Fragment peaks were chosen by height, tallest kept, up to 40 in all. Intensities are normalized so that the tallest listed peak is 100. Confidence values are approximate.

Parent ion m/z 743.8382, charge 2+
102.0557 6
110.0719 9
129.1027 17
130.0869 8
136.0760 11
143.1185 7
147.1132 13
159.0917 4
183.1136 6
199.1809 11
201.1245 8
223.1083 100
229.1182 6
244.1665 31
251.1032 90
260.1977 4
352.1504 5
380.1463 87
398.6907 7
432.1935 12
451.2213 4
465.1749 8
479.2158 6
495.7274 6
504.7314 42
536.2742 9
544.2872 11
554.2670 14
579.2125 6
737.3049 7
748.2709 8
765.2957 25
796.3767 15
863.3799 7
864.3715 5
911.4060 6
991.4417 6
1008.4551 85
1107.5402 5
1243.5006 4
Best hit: SYEVPDHDNWPK [secure, 99%]
Modified residues: none | Elemental formula: C67H91N17O22 | Calculated mass: 1485.6525 Da | Mass error: +6.3 ppm | Cleavages seen: 8 of 11 | Protein's organism: Homo sapiens | Residues the ladder does not order: S1-Y2, H7-D8, N9-W10
Peak assignments:
  223.1083 a(2)
  251.1032 b(2)
  380.1463 b(3)
  1008.4551 y(8)
  504.7314 y(8)²⁺
  244.1665 y(2)
  765.2957 internal-PDHDNW
  129.1027 y(1)-H2O
  796.3767 y(6)
  554.2670 y(9)²⁺
  147.1132 y(1)
  544.2872 y(4)
  136.0760 Y immonium
  110.0719 H immonium
  201.1245 internal-EV-CO
  465.1749 internal-PDHD
  130.0869 y(1)-NH3
  398.6907 y(6)²⁺
  479.2158 b(4)
  495.7274 y(8)-H2O²⁺
  229.1182 internal-EV
  911.4060 y(7)
  102.0557 E immonium
  352.1504 a(3)
  451.2213 a(4)
  1243.5006 b(10)
  159.0917 W immonium

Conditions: Sample species: Homo sapiens. Recorded for this sample: method: Q Exactive, LC-MS/MS. Method used for fragmentation: HCD.